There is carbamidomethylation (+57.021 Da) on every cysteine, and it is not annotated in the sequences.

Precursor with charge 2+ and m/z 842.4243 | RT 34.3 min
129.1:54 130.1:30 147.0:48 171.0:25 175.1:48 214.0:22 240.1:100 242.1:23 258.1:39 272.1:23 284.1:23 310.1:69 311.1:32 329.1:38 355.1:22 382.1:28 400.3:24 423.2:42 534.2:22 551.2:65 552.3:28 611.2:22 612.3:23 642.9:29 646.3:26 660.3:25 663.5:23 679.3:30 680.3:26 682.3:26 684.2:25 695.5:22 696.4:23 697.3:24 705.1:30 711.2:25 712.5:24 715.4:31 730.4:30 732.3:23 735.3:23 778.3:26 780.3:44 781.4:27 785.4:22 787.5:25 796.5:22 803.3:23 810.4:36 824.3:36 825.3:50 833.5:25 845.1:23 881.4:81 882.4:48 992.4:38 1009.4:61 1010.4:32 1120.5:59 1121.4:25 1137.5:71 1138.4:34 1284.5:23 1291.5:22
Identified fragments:
y1-H2O	129.1
y1	147.0
b3-H2O	240.1
b3	258.1
y2	310.1
b4	329.1
b5-H2O	382.1
b5	400.3
y3	423.2
y4-NH3	534.2
y4	551.2
y4 13C	552.3
y10++	642.9
y5	679.3
y6	780.3
y6 13C	781.4
b8-H2O	785.4
b8	803.3
precursor-H2O++	833.5
y7	881.4
y7 13C	882.4
y8	1009.4
y8 13C	1010.4
y9	1137.5
y9 13C	1138.4
y10	1284.5
Candidate peptides:
1) ASVAAM[Oxidation]QQTTQQIYK, 99%
PTMs: oxidation on M6
Formula: C71H118N20O25S
Precursor error: +2.5 ppm
Share of listed intensity explained: 51%
Neutral mass: 1682.834 Da
Residues the ladder does not order: A1-V3

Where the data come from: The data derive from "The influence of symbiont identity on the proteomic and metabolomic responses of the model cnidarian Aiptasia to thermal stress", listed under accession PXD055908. Biological source: Exaiptasia diaphana. Experimental condition: material: host tissue fraction (symbionts removed). The protease here was trypsin. Acquired on Orbitrap Fusion Lumos with HCD. Fragments were measured at unit resolution, so match them within 0.5 m/z.